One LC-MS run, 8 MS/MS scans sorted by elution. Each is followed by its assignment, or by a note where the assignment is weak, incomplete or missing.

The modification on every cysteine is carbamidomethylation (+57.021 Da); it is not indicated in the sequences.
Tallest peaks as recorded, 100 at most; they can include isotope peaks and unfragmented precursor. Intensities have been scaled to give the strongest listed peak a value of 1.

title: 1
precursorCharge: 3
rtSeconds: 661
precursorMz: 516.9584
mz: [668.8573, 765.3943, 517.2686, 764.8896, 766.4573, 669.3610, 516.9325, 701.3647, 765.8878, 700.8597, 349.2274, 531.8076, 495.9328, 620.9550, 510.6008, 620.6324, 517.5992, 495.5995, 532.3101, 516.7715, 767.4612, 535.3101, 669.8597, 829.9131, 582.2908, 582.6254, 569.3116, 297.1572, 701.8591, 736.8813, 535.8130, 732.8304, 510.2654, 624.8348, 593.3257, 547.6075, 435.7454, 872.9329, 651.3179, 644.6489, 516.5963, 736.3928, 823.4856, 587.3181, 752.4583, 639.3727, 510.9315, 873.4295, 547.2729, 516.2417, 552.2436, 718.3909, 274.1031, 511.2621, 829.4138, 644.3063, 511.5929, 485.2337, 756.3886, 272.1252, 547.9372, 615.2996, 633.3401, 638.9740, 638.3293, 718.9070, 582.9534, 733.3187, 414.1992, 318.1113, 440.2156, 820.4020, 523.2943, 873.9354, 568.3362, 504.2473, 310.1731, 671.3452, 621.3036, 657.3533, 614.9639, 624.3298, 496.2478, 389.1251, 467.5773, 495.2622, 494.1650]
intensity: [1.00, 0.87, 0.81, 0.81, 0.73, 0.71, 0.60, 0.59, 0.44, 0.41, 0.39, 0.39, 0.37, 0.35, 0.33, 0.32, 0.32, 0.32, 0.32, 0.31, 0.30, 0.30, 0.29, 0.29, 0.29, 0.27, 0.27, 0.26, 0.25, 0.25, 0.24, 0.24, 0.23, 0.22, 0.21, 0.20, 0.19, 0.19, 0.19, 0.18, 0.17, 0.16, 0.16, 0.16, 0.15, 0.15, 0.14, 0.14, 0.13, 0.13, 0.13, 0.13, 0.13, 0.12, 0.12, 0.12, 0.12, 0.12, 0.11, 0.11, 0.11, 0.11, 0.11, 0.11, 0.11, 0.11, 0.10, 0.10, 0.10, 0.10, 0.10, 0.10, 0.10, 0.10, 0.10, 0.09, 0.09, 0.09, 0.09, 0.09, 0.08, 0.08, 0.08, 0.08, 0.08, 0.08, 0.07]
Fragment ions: 568.3362 -> y4+ | 639.3727 -> y5+ | 752.4583 -> y6+ | 823.4856 -> y7+ | 569.3116 -> y10++ | 633.3401 -> y11++ | 668.8573 -> y12++ | 718.3909 -> y13++ | 624.3298 -> y11-H2O++ | 624.8348 -> y11-NH3++ | 523.2943 -> b5-H2O+ | 669.3610 -> y12++ M+1 | 669.8597 -> y12++ M+2
Best candidate: LVAQENAALAQHKR [very strong]
Theoretical neutral mass: 1547.8532 Da
Error: +0.1 ppm
Bond coverage: 8 of 13
Protein match: ABC transporter, ATP-binding protein (MXAN_2407, Q1D9P6)
Precursor neutral mass: 1547.853 Da
Stretches of unproven order: E5-A7, Q11-R14

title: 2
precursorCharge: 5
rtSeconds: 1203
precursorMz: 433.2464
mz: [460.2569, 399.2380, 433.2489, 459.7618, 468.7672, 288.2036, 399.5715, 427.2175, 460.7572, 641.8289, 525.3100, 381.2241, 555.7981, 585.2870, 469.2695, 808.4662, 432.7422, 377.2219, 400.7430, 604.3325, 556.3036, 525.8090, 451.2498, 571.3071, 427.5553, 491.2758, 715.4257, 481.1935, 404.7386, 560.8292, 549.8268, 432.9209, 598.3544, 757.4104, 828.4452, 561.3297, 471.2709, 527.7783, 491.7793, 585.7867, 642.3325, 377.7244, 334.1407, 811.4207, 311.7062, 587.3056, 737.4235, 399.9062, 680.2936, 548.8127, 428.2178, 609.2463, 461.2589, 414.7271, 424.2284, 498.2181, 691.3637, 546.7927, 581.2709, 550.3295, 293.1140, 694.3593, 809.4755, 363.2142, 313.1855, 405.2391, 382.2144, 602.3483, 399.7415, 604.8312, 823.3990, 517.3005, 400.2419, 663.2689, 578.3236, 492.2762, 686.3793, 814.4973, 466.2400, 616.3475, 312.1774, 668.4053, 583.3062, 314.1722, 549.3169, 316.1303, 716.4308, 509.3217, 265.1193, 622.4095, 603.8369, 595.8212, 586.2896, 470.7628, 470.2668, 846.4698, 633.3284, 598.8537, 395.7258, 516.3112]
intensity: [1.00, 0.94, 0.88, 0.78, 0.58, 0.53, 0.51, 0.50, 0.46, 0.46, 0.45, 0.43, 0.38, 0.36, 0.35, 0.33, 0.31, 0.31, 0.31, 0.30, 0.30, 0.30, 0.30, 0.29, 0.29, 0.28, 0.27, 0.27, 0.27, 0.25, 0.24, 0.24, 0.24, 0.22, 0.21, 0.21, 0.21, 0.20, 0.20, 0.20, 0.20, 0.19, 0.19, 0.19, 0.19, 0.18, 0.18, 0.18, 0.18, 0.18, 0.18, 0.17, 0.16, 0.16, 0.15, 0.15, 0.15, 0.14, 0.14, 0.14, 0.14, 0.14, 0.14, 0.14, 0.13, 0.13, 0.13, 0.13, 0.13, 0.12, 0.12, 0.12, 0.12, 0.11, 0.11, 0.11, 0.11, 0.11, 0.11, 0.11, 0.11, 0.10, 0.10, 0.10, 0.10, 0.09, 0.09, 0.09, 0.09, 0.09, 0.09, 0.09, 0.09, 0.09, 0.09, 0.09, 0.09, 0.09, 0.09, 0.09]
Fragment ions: 312.1774 -> y2+ | 811.4207 -> y7+ | 470.2668 -> y8++ | 527.7783 -> y9++ | 585.2870 -> y10++ | 641.8289 -> y11++ | 691.3637 -> y12++ | 668.4053 -> b6+ | 633.3284 -> y11-NH3++ | 603.8369 -> b11-NH3++ | 433.2489 -> prec^5 | 585.7867 -> y10++ M+1 | 586.2896 -> y10++ M+2 | 642.3325 -> y11++ M+1
Best candidate: LKLQNALVIDDKGNTNLHR [strong]
Theoretical neutral mass: 2161.1967 Da
Error: -0.5 ppm
Bond coverage: 8 of 18
Protein match: Large ribosomal subunit protein uL4 (rplD, Q1D774)
Precursor neutral mass: 2161.196 Da
Stretches of unproven order: L1-A6, G13-L17, H18-R19
Another precursor seems to contribute: TSYEQAIQADLKPHK (4+, m/z 432.98): 381.2241 -> y3+ | 481.1935 -> b4+ | 509.3217 -> y4+ | 680.2936 -> b6+ | 808.4662 -> y7+

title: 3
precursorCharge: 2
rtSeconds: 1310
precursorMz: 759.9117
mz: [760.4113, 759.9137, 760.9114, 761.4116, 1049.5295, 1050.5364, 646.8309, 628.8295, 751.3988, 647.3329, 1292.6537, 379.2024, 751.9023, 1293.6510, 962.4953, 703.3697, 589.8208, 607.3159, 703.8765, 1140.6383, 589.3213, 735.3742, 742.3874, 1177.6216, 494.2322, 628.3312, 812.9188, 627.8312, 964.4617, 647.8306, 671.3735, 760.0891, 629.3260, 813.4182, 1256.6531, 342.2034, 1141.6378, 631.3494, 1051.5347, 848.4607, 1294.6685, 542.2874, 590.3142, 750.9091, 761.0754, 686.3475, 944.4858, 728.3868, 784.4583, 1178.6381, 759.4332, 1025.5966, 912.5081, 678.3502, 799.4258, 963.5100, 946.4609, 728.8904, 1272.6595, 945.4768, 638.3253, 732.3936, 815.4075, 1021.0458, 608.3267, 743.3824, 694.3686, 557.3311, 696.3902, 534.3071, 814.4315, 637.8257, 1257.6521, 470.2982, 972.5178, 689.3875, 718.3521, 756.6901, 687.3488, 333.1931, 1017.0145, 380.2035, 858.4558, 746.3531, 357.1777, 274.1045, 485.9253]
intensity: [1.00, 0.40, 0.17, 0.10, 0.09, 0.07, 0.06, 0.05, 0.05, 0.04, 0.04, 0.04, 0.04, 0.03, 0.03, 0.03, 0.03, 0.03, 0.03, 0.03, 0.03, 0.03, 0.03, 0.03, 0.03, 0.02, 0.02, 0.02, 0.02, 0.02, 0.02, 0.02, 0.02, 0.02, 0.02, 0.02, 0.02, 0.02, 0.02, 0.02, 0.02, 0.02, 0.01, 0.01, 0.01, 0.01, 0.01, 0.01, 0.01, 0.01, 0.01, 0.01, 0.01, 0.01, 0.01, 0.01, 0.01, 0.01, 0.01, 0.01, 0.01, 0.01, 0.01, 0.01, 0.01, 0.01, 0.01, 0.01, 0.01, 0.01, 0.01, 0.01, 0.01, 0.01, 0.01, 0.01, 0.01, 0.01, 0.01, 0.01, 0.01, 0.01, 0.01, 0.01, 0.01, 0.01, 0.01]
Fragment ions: 379.2024 -> y3+ | 494.2322 -> y4+ | 607.3159 -> y5+ | 735.3742 -> y6+ | 848.4607 -> y7+ | 962.4953 -> y8+ | 1049.5295 -> y9+ | 1177.6216 -> y10+ | 589.3213 -> y10++ | 1292.6537 -> y11+ | 646.8309 -> y11++ | 703.3697 -> y12++ | 342.2034 -> b3+ | 470.2982 -> b4+ | 557.3311 -> b5+ | 671.3735 -> b6+ | 784.4583 -> b7+ | 912.5081 -> b8+ | 1025.5966 -> b9+ | 1140.6383 -> b10+ | 718.3521 -> y6-NH3+ | 944.4858 -> y8-H2O+ | 945.4768 -> y8-NH3+ | 637.8257 -> y11-H2O++ | 638.3253 -> y11-NH3++ | 694.3686 -> y12-H2O++ | 627.8312 -> b11-NH3++ | 678.3502 -> b12-NH3++ | 750.9091 -> prec-H2O++ | 751.3988 -> prec-NH3++ | 759.9137 -> prec++ | 357.1777 -> internal QLD | 380.2035 -> y3+ M+1 | 589.8208 -> y10++ M+1 | 628.3312 -> b11-NH3++ M+1 | 647.3329 -> y11++ M+1 | 647.8306 -> y11++ M+2 | 703.8765 -> y12++ M+1 | 751.9023 -> prec-NH3++ M+1 | 1050.5364 -> y9+ M+1 | 1051.5347 -> y9+ M+2 | 1141.6378 -> b10+ M+1 | 1293.6510 -> y11+ M+1
Best candidate: LLDKSNLQLDMTK [very strong]
Theoretical neutral mass: 1517.8123 Da
Error: -2.3 ppm
Bond coverage: 10 of 12
Protein match: Type IV pilus assembly ATPase PilB (pilB, Q1D098)
Precursor neutral mass: 1517.809 Da
Stretches of unproven order: M11-K13

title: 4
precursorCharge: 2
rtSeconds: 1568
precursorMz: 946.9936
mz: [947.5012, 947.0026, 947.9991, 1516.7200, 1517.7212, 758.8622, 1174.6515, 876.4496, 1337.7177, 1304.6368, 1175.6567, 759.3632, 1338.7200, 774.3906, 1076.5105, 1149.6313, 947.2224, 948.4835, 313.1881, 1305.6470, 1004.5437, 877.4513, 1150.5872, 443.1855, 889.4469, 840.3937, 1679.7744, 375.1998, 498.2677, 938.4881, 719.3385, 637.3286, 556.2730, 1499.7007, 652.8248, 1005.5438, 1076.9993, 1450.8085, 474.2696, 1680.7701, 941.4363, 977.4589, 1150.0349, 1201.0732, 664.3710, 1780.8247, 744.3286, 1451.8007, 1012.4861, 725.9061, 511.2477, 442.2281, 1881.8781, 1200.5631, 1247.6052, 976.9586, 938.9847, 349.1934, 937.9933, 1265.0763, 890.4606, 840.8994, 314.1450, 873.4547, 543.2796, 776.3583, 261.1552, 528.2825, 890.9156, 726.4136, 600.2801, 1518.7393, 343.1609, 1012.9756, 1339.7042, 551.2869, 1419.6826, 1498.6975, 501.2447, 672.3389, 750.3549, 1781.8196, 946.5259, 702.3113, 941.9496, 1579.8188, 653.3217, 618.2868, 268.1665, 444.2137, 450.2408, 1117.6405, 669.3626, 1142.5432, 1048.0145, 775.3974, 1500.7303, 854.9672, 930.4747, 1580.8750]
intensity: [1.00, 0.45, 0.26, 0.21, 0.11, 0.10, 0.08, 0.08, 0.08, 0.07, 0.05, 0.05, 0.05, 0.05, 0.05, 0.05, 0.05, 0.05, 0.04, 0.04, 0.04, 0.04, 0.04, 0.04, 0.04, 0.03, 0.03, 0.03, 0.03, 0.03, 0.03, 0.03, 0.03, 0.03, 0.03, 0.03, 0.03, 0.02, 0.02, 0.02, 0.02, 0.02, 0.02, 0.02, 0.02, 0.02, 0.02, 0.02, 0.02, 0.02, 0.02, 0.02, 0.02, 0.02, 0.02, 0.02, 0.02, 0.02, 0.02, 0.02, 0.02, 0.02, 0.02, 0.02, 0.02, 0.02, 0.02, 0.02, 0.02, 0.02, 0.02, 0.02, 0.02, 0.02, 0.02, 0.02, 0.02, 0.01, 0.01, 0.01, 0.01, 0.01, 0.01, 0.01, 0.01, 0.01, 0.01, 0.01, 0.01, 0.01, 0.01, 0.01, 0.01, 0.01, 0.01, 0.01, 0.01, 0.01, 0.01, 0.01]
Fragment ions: 349.1934 -> y3+ | 450.2408 -> y4+ | 551.2869 -> y5+ | 664.3710 -> y6+ | 876.4496 -> y8+ | 1004.5437 -> y9+ | 1117.6405 -> y10+ | 1174.6515 -> y11+ | 1337.7177 -> y12+ | 669.3626 -> y12++ | 1450.8085 -> y13+ | 725.9061 -> y13++ | 1579.8188 -> y14+ | 314.1450 -> b4+ | 443.1855 -> b5+ | 556.2730 -> b6+ | 719.3385 -> b7+ | 776.3583 -> b8+ | 889.4469 -> b9+ | 702.3113 -> b7-NH3+ | 528.2825 -> a6+ | 937.9933 -> prec-H2O++ | 938.4881 -> prec-NH3++ | 442.2281 -> internal AQEL | 726.4136 -> y13++ M+1 | 877.4513 -> y8+ M+1 | 938.9847 -> prec-NH3++ M+1 | 1005.5438 -> y9+ M+1 | 1175.6567 -> y11+ M+1 | 1338.7200 -> y12+ M+1 | 1451.8007 -> y13+ M+1
Best candidate: GGAQELYGLKPDLTTMAK [very strong]
Theoretical neutral mass: 1891.9713 Da
Error: +0.7 ppm
Bond coverage: 11 of 17
Protein match: Glutamate-1-semialdehyde 2,1-aminomutase (hemL, Q1DFA7)
Precursor neutral mass: 1891.973 Da
Stretches of unproven order: G1-Q4, P11-D12, M16-K18

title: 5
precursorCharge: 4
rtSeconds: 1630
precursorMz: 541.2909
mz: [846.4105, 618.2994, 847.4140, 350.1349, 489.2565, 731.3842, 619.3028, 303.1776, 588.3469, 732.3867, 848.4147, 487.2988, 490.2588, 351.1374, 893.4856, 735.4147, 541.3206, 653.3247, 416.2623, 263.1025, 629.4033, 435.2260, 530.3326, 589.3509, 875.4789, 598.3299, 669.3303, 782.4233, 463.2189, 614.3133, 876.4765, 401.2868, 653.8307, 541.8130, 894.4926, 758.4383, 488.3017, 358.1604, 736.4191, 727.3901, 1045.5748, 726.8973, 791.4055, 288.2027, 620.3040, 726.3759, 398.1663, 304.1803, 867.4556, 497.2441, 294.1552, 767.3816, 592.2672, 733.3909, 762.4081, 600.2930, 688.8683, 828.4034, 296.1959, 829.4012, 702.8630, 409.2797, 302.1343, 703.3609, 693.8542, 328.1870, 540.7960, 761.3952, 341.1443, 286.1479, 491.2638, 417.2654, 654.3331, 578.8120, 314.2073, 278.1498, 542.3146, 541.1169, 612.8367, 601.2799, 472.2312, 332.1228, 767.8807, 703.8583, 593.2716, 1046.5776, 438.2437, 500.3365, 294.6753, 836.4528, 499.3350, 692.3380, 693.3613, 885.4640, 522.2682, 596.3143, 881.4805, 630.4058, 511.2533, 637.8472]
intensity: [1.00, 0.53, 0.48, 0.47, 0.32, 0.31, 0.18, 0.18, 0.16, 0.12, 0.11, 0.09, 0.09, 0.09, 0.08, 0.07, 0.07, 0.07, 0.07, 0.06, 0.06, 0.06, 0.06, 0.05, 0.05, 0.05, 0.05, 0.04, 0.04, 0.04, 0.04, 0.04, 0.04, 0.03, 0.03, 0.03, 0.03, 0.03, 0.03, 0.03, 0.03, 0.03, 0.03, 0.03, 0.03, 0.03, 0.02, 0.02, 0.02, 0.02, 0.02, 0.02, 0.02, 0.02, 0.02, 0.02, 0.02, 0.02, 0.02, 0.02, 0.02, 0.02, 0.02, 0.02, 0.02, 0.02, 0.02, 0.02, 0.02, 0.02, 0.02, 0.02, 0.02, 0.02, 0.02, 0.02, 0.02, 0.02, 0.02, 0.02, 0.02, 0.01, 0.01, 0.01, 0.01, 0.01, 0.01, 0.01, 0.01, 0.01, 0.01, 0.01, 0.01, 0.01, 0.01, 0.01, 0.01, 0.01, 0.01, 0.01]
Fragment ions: 288.2027 -> y2+ | 401.2868 -> y3+ | 530.3326 -> y4+ | 629.4033 -> y5+ | 758.4383 -> y6+ | 294.1552 -> b3+ | 692.3380 -> b7+ | 791.4055 -> b8+ | 653.3247 -> b13++ | 702.8630 -> b14++ | 767.3816 -> b15++ | 726.8973 -> y13-H2O++ | 727.3901 -> y13-NH3++ | 693.8542 -> b14-H2O++ | 630.4058 -> y5+ M+1 | 653.8307 -> b13++ M+1 | 654.3331 -> b13++ M+2 | 703.3609 -> b14++ M+1 | 703.8583 -> b14++ M+2 | 767.8807 -> b15++ M+1
Best candidate: VGHPSDVVKVGDDVEVEILR [strong]
Theoretical neutral mass: 2161.1379 Da
Error: -1.6 ppm
Bond coverage: 9 of 19
Protein match: Ribosomal protein S1 family protein (MXAN_3559, Q1D6H1)
Precursor neutral mass: 2161.134 Da
Stretches of unproven order: V1-H3, P4-V7, K9-D13, L19-R20
Another precursor seems to contribute: VVETQGLGTFTALQR (3+, m/z 540.63): 303.1776 -> y2+ | 328.1870 -> b3+ | 416.2623 -> y3+ | 487.2988 -> y4+ | 588.3469 -> y5+ | 614.3133 -> b6+ | 735.4147 -> y6+ | 885.4640 -> b9+ | 893.4856 -> y8+

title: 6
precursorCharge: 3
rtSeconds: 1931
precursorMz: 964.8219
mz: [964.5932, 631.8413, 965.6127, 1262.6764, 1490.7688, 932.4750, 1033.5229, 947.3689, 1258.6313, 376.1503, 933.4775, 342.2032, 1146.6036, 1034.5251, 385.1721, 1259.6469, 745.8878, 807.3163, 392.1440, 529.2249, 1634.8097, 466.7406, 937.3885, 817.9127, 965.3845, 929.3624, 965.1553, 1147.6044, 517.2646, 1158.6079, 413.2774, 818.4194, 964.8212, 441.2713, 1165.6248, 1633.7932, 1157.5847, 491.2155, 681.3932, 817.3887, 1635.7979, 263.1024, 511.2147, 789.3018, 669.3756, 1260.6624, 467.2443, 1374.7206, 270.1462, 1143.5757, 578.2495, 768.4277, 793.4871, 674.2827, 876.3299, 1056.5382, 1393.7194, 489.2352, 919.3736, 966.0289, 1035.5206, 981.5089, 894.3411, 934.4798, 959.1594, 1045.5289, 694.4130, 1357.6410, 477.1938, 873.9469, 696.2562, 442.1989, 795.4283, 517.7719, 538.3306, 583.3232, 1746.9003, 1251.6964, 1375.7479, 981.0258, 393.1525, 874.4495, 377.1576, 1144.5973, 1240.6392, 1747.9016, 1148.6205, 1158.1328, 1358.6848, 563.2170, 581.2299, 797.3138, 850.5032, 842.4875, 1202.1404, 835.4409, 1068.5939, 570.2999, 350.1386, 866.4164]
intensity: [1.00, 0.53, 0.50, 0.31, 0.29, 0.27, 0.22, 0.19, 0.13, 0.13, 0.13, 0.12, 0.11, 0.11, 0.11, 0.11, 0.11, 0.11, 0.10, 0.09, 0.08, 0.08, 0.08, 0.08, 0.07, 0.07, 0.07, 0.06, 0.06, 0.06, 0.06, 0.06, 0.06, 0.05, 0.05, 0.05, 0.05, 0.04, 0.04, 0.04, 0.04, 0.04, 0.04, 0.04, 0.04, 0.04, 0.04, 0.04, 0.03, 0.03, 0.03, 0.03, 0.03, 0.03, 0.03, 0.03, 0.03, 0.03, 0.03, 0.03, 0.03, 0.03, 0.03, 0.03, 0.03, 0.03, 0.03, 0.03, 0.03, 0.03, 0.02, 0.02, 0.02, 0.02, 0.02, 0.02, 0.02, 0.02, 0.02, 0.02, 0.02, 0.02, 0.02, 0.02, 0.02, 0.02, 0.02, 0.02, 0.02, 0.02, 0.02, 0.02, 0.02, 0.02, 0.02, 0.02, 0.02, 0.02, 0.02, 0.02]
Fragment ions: 932.4750 -> y7+ | 466.7406 -> y7++ | 1033.5229 -> y8+ | 517.2646 -> y8++ | 1146.6036 -> y9+ | 1374.7206 -> y11+ | 1634.8097 -> y13+ | 817.9127 -> y13++ | 1045.5289 -> y18++ | 1158.1328 -> y20++ | 263.1024 -> b2+ | 392.1440 -> b3+ | 491.2155 -> b4+ | 578.2495 -> b5+ | 1157.5847 -> b11+ | 1258.6313 -> b12+ | 1633.7932 -> b15+ | 817.3887 -> b15++ | 873.9469 -> b16++ | 570.2999 -> b11-H2O++ | 1240.6392 -> b12-H2O+ | 959.1594 -> prec-NH3+++ | 964.8212 -> prec+++ | 342.2032 -> internal DII | 376.1503 -> internal PYD | 489.2352 -> internal PYDI | 377.1576 -> internal PYD M+1 | 467.2443 -> y7++ M+1 | 818.4194 -> y13++ M+1 | 874.4495 -> b16++ M+1 | 933.4775 -> y7+ M+1 | 934.4798 -> y7+ M+2 | 965.1553 -> prec+++ M+1 | 1034.5251 -> y8+ M+1 | 1035.5206 -> y8+ M+2 | 1147.6044 -> y9+ M+1
Best candidate: DFEVSPKPGTVTPYDIITPYNHFVR [very strong]
Theoretical neutral mass: 2891.4494 Da
Error: -1.9 ppm
Bond coverage: 12 of 24
Protein match: Phosphomannomutase/phosphoglucomutase (algC, Q1CYA1)
Precursor neutral mass: 2891.444 Da
Stretches of unproven order: D1-F2, P6-K7, P8-V11, P13-Y14, P19-R25

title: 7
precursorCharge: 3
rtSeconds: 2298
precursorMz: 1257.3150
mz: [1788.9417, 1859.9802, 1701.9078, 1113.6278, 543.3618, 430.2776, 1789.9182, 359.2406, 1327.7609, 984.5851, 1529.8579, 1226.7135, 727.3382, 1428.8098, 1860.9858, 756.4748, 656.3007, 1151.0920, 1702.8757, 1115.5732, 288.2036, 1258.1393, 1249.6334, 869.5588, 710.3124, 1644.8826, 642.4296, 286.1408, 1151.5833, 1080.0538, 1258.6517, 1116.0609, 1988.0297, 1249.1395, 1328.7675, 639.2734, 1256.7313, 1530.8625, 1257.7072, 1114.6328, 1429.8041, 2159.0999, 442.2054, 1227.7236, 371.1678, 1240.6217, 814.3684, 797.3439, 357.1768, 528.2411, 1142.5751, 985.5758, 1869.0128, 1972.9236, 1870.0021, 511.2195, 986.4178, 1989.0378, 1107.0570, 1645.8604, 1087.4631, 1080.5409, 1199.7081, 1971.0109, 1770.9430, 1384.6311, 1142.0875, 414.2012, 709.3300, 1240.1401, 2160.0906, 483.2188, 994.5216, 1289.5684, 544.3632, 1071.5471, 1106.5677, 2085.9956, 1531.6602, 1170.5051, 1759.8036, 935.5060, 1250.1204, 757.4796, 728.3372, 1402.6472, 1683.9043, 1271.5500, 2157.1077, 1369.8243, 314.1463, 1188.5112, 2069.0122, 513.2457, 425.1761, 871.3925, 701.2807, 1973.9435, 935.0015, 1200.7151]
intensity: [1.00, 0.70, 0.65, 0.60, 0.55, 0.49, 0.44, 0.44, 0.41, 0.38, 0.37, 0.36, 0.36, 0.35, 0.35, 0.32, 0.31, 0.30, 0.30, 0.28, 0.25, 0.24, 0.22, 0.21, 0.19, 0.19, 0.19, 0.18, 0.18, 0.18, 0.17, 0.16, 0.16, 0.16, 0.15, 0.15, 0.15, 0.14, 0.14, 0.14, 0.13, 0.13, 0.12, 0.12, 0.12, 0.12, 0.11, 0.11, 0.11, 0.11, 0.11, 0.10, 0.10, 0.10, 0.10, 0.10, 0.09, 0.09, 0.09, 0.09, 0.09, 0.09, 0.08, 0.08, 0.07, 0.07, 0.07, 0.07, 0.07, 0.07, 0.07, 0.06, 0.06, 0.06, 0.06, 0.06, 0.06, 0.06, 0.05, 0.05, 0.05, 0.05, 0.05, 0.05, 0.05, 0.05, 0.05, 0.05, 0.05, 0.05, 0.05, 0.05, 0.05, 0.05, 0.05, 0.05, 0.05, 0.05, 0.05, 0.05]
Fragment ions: 1199.7081 -> y13+ | 1369.8243 -> y15+ | 1869.0128 -> y20+ | 935.0015 -> y20++ | 935.5060 -> y20++ M+1 | 1200.7151 -> y13+ M+1 | 1870.0021 -> y20+ M+1
Best candidate: AGVSLQDPATAYIEEGVTVGPDTEIGPSVTLAAGTVVGK [weak]
Precursor neutral mass: 3768.923 Da
Another precursor seems to contribute: DVAAGNQASGDTTTLEDLNVLAALR (2+, m/z 1258.13): 286.1408 -> b3+ | 288.2036 -> y2+ | 357.1768 -> b4+ | 359.2406 -> y3+ | 414.2012 -> b5+ | 430.2776 -> y4+ | 528.2411 -> b6+ | 543.3618 -> y5+ | 642.4296 -> y6+ | 656.3007 -> b7+ | 727.3382 -> b8+ | 756.4748 -> y7+ | 869.5588 -> y8+ | 871.3925 -> b10+ | 984.5851 -> y9+ | 986.4178 -> b11+ | 1113.6278 -> y10+ | 1226.7135 -> y11+ | 1289.5684 -> b14+ | 1327.7609 -> y12+ | 1402.6472 -> b15+ | 1428.8098 -> y13+ | 1529.8579 -> y14+ | 1644.8826 -> y15+ | 1701.9078 -> y16+ | 1759.8036 -> b18+ | 1788.9417 -> y17+ | 1859.9802 -> y18+ | 1972.9236 -> b20+ | 2085.9956 -> b21+ | 2159.0999 -> y21+

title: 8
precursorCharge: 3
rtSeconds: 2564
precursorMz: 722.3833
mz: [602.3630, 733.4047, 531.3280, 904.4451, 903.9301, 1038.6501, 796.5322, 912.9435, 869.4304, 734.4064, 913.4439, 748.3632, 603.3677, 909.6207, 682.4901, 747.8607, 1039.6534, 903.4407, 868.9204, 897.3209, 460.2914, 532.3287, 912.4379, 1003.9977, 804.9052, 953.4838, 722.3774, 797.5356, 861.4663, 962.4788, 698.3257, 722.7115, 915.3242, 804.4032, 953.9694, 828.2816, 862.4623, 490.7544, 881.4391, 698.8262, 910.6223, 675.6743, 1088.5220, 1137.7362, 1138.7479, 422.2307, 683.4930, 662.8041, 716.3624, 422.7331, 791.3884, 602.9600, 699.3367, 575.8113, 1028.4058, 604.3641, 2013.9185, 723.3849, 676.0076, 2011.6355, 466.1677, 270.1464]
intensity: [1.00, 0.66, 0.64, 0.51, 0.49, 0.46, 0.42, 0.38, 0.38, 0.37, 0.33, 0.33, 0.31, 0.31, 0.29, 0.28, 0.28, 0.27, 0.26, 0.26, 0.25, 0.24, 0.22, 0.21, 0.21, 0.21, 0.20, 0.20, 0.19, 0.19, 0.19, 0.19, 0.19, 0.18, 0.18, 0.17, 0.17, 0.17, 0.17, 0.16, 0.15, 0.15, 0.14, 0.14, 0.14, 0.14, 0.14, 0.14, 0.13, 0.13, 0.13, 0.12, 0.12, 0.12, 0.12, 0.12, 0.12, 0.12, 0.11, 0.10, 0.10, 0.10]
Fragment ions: 682.4901 -> y6+ | 796.5322 -> y7+ | 909.6207 -> y8+ | 1038.6501 -> y9+ | 1137.7362 -> y10+ | 828.2816 -> b7+ | 915.3242 -> b8+ | 1028.4058 -> b9+ | 897.3209 -> b8-H2O+ | 716.3624 -> prec-H2O+++ | 722.3774 -> prec+++ | 683.4930 -> y6+ M+1 | 722.7115 -> prec+++ M+1 | 797.5356 -> y7+ M+1 | 910.6223 -> y8+ M+1 | 1039.6534 -> y9+ M+1 | 1138.7479 -> y10+ M+1
Best candidate: MFM(ox)DTDASLVEINPLVILK [moderate] or M(ox)FMDTDASLVEINPLVILK [very weak]
These differ only in where the modification sits.
Protein match: Succinate--CoA ligase [ADP-forming] subunit beta (sucC, Q1D6I9)
Precursor neutral mass: 2164.128 Da
Another precursor seems to contribute: VEDGKEESVDVHAVLESVTQMAASVVR (4+, m/z 721.86): 460.2914 -> y4+ | 531.3280 -> y5+ | 602.3630 -> y6+ | 733.4047 -> y7+ | 861.4663 -> y8+

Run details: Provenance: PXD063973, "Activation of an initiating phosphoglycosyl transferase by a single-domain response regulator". In terms of species, the sample is from Myxococcus xanthus DK 1622. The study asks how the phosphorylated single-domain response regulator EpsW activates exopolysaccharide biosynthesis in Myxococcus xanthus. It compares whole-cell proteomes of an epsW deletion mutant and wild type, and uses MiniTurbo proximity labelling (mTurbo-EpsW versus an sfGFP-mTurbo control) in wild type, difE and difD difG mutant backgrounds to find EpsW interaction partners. The enzyme used for digestion was trypsin. MS instrument: Orbitrap Exploris 480 | fragmentation: HCD.